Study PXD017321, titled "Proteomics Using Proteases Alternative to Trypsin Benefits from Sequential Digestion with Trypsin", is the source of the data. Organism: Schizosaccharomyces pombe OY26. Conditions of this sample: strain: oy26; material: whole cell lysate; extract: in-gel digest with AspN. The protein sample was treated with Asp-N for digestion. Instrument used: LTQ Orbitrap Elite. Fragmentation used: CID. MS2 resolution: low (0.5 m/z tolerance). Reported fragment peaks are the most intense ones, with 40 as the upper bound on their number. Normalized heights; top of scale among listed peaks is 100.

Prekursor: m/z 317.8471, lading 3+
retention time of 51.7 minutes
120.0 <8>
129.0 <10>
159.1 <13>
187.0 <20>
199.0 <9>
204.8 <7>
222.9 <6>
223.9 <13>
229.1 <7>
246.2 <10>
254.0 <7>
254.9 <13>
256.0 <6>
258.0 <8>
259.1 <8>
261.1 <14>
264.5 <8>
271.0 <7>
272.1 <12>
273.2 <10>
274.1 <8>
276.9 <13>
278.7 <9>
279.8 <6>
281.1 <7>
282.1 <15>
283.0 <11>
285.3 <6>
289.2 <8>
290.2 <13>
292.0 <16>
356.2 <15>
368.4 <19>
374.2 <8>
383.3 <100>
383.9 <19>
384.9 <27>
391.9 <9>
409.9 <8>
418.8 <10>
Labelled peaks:
mz,ion
159.1,a2
187.0,b2
254.9,y4++
383.3,y6++
418.8,y7++
Match: DATRFLKT
Estimated confidence: 0.85
Theoretical neutral mass: 950.5185 Da
Error: +1.0 ppm
Cleavages seen: 3 of 7
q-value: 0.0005
Protein: Mitochondrial inner membrane protein oxa1-2 (oxa102, O43092)